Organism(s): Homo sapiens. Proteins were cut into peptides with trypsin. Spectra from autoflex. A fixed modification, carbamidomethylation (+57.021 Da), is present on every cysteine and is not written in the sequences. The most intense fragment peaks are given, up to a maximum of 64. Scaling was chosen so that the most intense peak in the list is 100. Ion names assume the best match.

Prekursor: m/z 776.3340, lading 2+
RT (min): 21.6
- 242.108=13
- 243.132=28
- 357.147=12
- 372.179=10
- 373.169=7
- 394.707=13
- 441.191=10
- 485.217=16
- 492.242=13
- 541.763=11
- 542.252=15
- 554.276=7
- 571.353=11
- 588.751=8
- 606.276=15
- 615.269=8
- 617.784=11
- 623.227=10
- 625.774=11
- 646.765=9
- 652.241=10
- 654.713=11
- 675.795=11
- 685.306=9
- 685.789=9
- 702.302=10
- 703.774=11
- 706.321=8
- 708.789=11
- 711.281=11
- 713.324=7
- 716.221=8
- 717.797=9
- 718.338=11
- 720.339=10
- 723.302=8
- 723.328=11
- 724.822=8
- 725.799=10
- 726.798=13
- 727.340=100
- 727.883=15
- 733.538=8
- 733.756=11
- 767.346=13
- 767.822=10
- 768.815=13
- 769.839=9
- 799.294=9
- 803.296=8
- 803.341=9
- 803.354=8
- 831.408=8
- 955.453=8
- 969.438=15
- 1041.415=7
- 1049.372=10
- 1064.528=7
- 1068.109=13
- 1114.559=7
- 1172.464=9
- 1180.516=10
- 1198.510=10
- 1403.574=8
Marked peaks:
b(2)	243.13
b(3)	372.18
y(9)-H3PO4 2+	485.22
y(10)-H3PO4 2+	541.76
b(5)-H3PO4	554.28
y(11)-H3PO4 2+	606.28
y(5)	615.27
y(6)	702.30
y(12)-NH3 2+	711.28
prec-H3PO4 2+	727.34
prec-NH3 2+	767.82
y(7)	803.35
Interpretation: LEEIS[Phospho]PTSDSHEK [98%]
Formula: C61H99N16O29P; Monoisotopic mass: 1550.6501 Da; Intensity explained: 31%; Protein: Primary cilium assembly protein FAM149B1 (FAM149B1, Q96BN6); Measured neutral mass: 1550.653 Da; Order taken from the database: L1-E2, I4-P6, D9-K13